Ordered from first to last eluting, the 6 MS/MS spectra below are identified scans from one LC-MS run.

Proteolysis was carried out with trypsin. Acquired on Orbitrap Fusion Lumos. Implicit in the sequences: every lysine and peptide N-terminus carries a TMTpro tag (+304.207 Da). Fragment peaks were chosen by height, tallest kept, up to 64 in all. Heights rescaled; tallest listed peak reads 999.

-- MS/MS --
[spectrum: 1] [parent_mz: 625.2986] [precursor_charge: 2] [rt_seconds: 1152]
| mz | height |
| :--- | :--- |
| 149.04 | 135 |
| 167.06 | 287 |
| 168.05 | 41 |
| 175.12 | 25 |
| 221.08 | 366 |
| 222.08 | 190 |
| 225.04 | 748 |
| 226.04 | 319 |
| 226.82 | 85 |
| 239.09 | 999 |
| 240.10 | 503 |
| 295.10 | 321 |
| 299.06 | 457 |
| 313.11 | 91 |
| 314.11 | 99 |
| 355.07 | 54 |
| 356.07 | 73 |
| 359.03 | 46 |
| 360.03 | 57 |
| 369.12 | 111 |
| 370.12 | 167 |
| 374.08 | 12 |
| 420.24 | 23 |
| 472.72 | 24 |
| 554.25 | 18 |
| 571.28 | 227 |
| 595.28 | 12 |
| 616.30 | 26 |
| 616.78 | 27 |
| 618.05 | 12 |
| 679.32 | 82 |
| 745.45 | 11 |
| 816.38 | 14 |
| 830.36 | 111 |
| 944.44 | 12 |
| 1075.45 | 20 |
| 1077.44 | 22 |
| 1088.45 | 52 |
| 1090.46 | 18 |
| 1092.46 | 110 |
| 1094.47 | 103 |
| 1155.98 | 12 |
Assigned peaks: 175.12 y1+ +R, 571.28 y4+ +HQM, 830.36 y7+ +SGD, 420.24 b1+ +D, 679.32 b4+ +SGD, 816.38 b5+ +H, 944.44 b6+ +Q, 472.72 b6++, 554.25 y4-NH3+, 616.30 precursor-H2O++, 616.78 precursor-NH3++
Possible peptides:
1) DSGDHQMR: 0.90
Error: -1.2 ppm; Intensity explained: 10%

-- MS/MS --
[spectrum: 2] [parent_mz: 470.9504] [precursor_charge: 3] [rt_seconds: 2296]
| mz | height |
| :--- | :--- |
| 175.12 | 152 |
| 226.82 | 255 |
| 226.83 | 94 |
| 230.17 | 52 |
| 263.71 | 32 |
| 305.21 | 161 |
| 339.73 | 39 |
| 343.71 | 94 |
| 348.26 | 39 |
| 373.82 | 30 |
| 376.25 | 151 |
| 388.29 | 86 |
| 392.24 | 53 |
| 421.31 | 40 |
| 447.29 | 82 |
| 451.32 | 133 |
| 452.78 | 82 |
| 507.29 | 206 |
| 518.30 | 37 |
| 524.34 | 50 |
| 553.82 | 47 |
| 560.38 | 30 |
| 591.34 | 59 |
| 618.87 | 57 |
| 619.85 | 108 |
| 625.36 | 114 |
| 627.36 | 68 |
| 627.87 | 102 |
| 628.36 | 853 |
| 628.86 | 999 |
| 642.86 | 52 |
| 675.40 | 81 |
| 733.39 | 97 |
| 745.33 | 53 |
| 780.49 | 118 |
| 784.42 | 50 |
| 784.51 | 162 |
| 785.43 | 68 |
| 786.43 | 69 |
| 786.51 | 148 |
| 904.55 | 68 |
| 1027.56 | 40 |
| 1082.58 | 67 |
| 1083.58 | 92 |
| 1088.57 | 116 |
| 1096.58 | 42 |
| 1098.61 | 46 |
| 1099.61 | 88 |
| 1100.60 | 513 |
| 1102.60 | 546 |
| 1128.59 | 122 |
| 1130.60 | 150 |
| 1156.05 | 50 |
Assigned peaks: 175.12 y1+ +R, 339.73 y3++ +AK, 904.55 y5+ +PE, 452.78 y5++, 518.30 y6++ +M, 376.25 b1+ +A, 507.29 b2+ +M, 733.39 b4+ +PE, 618.87 b6++ +AK, 348.26 a1+, 305.21 whole tag
Possible peptides:
1) AMPEAKR: 0.90
Error: -1.2 ppm; Intensity explained: 15%

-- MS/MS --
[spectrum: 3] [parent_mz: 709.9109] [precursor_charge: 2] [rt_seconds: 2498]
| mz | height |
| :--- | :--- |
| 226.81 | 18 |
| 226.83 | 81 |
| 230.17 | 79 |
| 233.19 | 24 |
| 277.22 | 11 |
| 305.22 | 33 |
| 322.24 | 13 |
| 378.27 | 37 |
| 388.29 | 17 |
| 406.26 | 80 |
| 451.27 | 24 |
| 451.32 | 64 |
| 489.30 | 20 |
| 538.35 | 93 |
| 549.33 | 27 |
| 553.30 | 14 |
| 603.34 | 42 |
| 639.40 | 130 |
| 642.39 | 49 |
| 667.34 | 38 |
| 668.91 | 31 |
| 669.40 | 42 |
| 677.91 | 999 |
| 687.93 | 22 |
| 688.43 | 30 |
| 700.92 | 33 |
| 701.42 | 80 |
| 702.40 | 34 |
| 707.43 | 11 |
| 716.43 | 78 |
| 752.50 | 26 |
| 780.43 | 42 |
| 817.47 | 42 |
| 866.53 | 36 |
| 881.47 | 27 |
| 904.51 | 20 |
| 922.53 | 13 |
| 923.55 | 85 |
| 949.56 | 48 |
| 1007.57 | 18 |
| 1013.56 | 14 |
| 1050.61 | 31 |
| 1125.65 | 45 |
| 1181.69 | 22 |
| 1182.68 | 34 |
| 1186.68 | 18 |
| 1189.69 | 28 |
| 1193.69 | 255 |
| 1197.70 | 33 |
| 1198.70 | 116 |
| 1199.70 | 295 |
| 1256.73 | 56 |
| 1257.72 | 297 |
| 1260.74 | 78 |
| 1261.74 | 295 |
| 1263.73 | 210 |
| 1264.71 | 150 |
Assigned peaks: 451.32 y1+ +K, 538.35 y2+ +S, 639.40 y3+ +T, 866.53 y5+ +NI, 1013.56 y6+ +M(+15.99), 406.26 b1+ +T, 553.30 b2+ +M(+15.99), 667.34 b3+ +N, 780.43 b4+ +I, 881.47 b5+ +T, 949.56 y6-CH4SO+, 489.30 b2-CH4SO+, 603.34 b3-CH4SO+, 716.43 b4-CH4SO+, 817.47 b5-CH4SO+, 904.51 b6-CH4SO+, 378.27 a1+, 677.91 precursor-CH4SO++, 305.22 whole tag
Possible peptides:
1) TM(+15.99)NITSK: 0.90
Error: -1.7 ppm; Intensity explained: 40%

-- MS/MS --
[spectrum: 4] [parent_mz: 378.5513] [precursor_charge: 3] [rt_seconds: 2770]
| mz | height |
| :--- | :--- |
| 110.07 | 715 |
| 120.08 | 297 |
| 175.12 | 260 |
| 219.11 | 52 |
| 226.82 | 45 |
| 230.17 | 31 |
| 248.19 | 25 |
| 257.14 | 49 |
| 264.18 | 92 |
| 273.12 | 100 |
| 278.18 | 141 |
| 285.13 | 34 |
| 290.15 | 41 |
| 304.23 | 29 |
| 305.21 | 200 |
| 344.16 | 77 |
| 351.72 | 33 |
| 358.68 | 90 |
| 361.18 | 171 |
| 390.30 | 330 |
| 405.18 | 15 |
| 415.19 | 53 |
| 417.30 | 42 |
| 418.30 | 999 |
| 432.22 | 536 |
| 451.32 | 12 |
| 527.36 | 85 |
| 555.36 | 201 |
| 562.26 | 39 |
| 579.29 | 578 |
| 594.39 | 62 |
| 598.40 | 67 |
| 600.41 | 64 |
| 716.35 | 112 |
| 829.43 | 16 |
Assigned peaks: 175.12 y1+ +R, 290.15 y2+ +D, 361.18 y3+ +A, 432.22 y4+ +A, 579.29 y5+ +F, 716.35 y6+ +H, 358.68 y6++, 418.30 b1+ +L, 555.36 b2+ +H, 278.18 b2++, 351.72 b3++ +F, 273.12 y2-NH3+, 344.16 y3-NH3+, 415.19 y4-NH3+, 562.26 y5-NH3+, 390.30 a1+, 527.36 a2+, 219.11 int(FA), 257.14 int(HF-CO), 285.13 int(HF), 405.18 int(FAAD), 110.07 immonium H, 120.08 immonium F, 305.21 whole tag
Possible peptides:
1) LHFAADR: 0.99
Error: +0.6 ppm; Intensity explained: 91%

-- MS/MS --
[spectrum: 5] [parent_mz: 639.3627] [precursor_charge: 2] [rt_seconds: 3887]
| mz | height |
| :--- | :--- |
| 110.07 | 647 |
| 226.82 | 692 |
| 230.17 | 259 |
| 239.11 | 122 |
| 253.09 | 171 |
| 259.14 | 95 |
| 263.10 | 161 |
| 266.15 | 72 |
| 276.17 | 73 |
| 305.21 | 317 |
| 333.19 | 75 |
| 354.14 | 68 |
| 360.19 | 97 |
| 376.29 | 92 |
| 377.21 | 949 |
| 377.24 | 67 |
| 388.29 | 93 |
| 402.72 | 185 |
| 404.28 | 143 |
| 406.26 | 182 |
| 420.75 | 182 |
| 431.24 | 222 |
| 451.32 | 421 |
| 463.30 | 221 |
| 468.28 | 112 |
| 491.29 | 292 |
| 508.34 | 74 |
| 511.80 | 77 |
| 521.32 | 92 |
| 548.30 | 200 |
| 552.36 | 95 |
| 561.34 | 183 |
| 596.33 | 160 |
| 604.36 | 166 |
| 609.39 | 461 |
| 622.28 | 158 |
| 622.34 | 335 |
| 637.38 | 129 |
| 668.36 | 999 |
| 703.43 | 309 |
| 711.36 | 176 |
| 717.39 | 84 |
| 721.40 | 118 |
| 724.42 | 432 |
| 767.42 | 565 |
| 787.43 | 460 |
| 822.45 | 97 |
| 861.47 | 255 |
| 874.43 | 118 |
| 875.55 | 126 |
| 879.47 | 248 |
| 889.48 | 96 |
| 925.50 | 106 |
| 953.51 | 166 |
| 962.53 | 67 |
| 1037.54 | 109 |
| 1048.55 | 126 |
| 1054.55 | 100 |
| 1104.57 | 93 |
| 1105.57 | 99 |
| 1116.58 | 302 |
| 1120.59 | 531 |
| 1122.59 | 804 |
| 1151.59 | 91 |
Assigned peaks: 276.17 y2+ +TR, 561.34 y5+ +TAL, 787.43 y7+ +PE, 491.29 b1+ +W, 717.39 b3+ +PE, 889.48 b5+ +TA, 259.14 y2-NH3+, 463.30 a1+, 305.21 whole tag
Possible peptides:
1) WPETALTR: 0.90
Error: +0.6 ppm; Intensity explained: 12%

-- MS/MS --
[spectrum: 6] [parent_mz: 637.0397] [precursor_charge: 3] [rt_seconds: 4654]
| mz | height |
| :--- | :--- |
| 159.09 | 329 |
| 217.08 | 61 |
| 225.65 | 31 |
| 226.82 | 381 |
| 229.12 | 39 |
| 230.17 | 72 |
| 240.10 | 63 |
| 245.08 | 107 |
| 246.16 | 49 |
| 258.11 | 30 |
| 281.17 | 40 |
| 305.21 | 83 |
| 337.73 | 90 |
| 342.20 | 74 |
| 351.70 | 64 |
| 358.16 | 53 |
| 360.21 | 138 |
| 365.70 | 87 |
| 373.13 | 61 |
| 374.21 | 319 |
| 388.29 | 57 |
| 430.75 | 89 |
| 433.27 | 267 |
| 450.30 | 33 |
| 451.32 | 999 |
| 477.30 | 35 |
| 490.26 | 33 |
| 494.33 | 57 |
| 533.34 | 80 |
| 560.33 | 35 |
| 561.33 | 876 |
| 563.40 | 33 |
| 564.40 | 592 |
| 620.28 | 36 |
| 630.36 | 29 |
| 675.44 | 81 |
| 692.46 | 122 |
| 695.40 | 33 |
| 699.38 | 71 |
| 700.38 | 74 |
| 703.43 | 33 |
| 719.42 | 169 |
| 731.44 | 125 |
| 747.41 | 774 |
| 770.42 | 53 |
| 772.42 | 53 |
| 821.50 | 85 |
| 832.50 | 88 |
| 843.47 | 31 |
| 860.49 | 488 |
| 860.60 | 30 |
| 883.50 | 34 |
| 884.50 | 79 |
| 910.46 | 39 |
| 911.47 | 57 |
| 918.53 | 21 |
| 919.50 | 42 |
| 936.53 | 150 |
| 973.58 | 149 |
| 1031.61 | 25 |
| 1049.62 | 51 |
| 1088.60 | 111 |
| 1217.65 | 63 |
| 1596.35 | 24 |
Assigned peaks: 451.32 y1+ +K, 564.40 y2+ +L, 692.46 y3+ +Q, 821.50 y4+ +E, 936.53 y5+ +D, 1049.62 y6+ +L, 433.27 b1+ +Q, 561.33 b2+ +Q, 747.41 b3+ +W, 860.49 b4+ +L, 973.58 b5+ +L, 1088.60 b6+ +D, 1217.65 b7+ +E, 675.44 y3-NH3+, 919.50 y5-NH3+, 1031.61 y6-H2O+, 843.47 b4-NH3+, 533.34 a2+, 719.42 a3+, 832.50 a4+, 217.08 int(DE-CO), 229.12 int(LD), 240.10 int(EQ-H2O), 245.08 int(DE), 258.11 int(EQ), 342.20 int(LLD), 358.16 int(LDE), 373.13 int(DEQ), 159.09 immonium W, 305.21 whole tag
Possible peptides:
1) QQWLLDEQLK: 0.99
Error: +0.4 ppm; Intensity explained: 72%